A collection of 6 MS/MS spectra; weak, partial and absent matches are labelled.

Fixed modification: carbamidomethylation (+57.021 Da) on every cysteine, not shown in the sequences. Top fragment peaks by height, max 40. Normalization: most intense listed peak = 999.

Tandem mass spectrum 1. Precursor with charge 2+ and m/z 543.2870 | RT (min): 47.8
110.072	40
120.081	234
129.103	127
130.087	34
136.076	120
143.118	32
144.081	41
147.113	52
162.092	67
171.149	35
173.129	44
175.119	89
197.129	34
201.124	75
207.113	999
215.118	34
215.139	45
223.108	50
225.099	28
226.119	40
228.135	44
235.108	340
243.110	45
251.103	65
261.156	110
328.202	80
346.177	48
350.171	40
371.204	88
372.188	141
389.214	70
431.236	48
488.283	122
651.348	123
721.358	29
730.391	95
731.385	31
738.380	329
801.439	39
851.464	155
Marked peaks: 147.113 y1 +K, 261.156 y2 +N, 389.214 y3 +Q, 488.283 y4 +V, 651.348 y5 +Y, 738.380 y6 +S, 851.464 y7 +I, 235.108 b2 +SF, 129.103 y1-H2O, 130.087 y1-NH3, 371.204 y3-H2O, 372.188 y3-NH3, 721.358 y6-NH3, 207.113 a2, 173.129 int. IS-CO, 201.124 int. IS, 223.108 int. SY-CO, 228.135 int. VQ, 243.110 int. QN, 251.103 int. SY, 350.171 int. SYV, 120.081 immonium F, 136.076 immonium Y
Putative peptide: SFISYVQNK (high, 99%)

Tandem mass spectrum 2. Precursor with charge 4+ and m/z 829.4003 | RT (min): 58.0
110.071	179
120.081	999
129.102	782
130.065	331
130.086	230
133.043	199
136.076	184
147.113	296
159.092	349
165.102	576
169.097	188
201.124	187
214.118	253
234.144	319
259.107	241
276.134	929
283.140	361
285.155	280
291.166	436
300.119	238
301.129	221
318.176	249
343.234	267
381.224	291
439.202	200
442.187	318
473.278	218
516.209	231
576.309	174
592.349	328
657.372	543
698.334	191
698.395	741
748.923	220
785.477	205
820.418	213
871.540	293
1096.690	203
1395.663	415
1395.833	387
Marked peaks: 147.113 y1 +K, 234.144 y2 +S, 473.278 y5 +PAA, 657.372 y7 +PS, 592.349 y12++, 698.395 y14++ +PD, 276.134 b2 +FQ, 439.202 b3 +Y, 129.102 y1-H2O, 130.086 y1-NH3, 259.107 b2-NH3, 283.140 int. PAN, 300.119 int. PDS, 343.234 int. TIK, 110.071 immonium H, 120.081 immonium F, 133.043 immonium C(cam), 136.076 immonium Y, 159.092 immonium W
Putative peptide: FQYVETHGEVCPANWTPDSPTIKPSPAASK (low, 60%)

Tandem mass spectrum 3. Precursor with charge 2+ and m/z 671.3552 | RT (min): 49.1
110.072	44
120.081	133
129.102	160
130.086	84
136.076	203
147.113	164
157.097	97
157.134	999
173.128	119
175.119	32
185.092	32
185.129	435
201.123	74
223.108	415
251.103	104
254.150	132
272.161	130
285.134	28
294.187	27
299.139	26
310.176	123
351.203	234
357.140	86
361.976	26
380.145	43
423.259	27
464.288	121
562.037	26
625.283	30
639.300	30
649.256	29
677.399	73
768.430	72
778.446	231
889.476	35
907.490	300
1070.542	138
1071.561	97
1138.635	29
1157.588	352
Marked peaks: 147.113 y1 +K, 351.203 y3 +GF, 464.288 y4 +L, 677.399 y6 +NV, 778.446 y7 +T, 907.490 y8 +E, 1157.588 y10 +SY, 185.129 b2 +AI, 272.161 b3 +S, 129.102 y1-H2O, 130.086 y1-NH3, 889.476 y8-H2O, 254.150 b3-H2O, 157.134 a2, 173.128 int. IS-CO, 201.123 int. IS, 223.108 int. SY-CO, 251.103 int. SY, 380.145 int. SYE, 120.081 immonium F, 136.076 immonium Y
Putative peptide: AISYETNVLGFK (high, 99%)

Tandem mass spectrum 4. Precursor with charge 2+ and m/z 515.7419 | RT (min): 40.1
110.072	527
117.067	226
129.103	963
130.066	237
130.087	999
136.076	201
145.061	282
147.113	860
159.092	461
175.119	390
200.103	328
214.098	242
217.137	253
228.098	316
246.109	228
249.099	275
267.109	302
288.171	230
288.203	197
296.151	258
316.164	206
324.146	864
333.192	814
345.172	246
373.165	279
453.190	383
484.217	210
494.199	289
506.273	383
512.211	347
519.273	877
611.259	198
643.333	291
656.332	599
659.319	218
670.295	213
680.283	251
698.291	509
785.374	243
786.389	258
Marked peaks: 147.113 y1 +K, 333.192 y2 +W, 519.273 y3 +W, 656.332 y4 +H, 785.374 y5 +E, 145.061 b2 +SG, 246.109 b3 +T, 512.211 b5 +EH, 698.291 b6 +W, 129.103 y1-H2O, 130.087 y1-NH3, 316.164 y2-NH3, 228.098 b3-H2O, 494.199 b5-H2O, 680.283 b6-H2O, 117.067 a2, 484.217 a5, 670.295 a6, 249.099 int. EH-H2O, 267.109 int. EH, 296.151 int. HW-CO, 324.146 int. HW, 345.172 int. WW-CO, 373.165 int. WW, 453.190 int. EHW, 110.072 immonium H, 159.092 immonium W
Putative peptide: SGTEHWWK (high, 99%)

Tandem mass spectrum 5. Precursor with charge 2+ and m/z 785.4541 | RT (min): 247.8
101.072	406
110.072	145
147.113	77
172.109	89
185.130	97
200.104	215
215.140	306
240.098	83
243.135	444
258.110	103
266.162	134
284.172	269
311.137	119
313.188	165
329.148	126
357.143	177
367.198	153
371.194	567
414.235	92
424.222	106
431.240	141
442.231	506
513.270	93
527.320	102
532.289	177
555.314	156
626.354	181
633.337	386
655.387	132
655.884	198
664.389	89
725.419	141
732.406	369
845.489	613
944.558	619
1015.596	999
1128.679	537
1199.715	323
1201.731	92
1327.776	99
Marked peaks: 147.113 y1 +K, 284.172 y2 +H, 431.240 y3 +F, 532.289 y4 +T, 633.337 y5 +T, 732.406 y6 +V, 845.489 y7 +L, 944.558 y8 +V, 1015.596 y9 +A, 1128.679 y10 +L, 1199.715 y11 +A, 1327.776 y12 +Q, 664.389 y12++, 243.135 b2 +LE, 371.194 b3 +Q, 442.231 b4 +A, 555.314 b5 +L, 626.354 b6 +A, 725.419 b7 +V, 266.162 y2-H2O, 655.387 y12-H2O++, 655.884 y12-NH3++, 424.222 b4-H2O, 215.140 a2, 414.235 a4, 527.320 a5, 172.109 int. QA-CO, 185.130 int. AL, 200.104 int. QA, 240.098 int. EQ-H2O, 258.110 int. EQ, 311.137 int. EQA-H2O, 313.188 int. QAL, 329.148 int. EQA, 101.072 immonium Q, 110.072 immonium H
Putative peptide: LEQALAVLVTTFHK (high, 99%)

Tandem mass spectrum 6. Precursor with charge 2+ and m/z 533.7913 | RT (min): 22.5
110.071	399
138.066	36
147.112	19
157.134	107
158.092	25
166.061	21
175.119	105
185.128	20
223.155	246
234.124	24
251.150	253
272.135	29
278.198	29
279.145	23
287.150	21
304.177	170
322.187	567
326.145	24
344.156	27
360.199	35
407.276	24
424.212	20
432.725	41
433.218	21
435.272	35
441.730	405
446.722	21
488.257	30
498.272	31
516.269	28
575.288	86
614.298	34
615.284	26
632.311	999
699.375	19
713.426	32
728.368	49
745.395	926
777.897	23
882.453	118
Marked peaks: 175.119 y1 +R, 360.199 y3 +AN, 488.257 y4 +Q, 575.288 y5 +S, 632.311 y6 +G, 745.395 y7 +L, 882.453 y8 +H, 441.730 y8++, 498.272 y9++ +L, 185.128 b2 +AL, 322.187 b3 +H, 435.272 b4 +L, 158.092 y1-NH3, 272.135 y2-NH3, 279.145 y5-H2O++, 614.298 y6-H2O, 615.284 y6-NH3, 728.368 y7-NH3, 432.725 y8-H2O++, 433.218 y8-NH3++, 304.177 b3-H2O, 157.134 a2, 407.276 a4, 223.155 int. LH-CO, 251.150 int. LH, 344.156 int. GSQA, 110.071 immonium H
Putative peptide: ALHLGSQANR (high, 99%)

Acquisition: Sample source (organism): Homo sapiens. Peptide fragmentation: HCD.